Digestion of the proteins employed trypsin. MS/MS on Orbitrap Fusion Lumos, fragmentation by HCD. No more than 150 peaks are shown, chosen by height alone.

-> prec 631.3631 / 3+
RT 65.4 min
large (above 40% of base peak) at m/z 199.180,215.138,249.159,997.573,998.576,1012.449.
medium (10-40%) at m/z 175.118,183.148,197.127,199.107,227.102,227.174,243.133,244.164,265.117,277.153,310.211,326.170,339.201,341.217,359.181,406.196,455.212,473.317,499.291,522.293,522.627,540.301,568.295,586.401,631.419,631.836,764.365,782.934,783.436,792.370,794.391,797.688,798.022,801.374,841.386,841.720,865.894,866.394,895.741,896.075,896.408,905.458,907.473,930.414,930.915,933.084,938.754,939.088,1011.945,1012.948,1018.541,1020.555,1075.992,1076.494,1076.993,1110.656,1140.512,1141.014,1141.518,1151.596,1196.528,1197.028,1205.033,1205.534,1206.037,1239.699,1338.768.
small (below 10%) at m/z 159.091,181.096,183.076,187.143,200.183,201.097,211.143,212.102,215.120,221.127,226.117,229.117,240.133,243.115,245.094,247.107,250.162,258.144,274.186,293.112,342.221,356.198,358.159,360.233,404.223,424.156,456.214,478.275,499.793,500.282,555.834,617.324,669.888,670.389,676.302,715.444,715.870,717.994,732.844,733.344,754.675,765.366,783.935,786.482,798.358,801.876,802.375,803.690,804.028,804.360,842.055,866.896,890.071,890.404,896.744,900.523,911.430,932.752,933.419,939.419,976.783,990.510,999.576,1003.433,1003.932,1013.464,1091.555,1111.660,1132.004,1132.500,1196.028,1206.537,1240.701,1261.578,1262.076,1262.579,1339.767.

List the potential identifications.
LTIPEVELPNAELLGKR
Match confidence: firm

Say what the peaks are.
mz,ion
997.573,y9
998.576,y9 isotope
215.138,b2
783.436,y14++ isotope
782.934,y14++
455.212,int PEVE
522.293,y14+++
1110.656,y10
197.127,b2-H2O
499.291,y9++
568.295,int PEVEL
175.118,y1
326.170,int PEV
522.627,y14+++ isotope
1239.699,y11
586.401,y5
310.211,b3-H2O
1338.768,y12
473.317,y4
187.143,a2
1240.701,y11 isotope
715.444,y6
499.793,y9++ isotope
783.935,y14++ 2nd isotope
1111.660,y10 isotope
360.233,y3
670.389,y12++ isotope
669.888,y12++
999.576,y9 2nd isotope
1339.767,y12 isotope
342.221,y3-H2O
456.214,int PEVE isotope
900.523,y8
555.834,y10++
786.482,y7
358.159,int EVE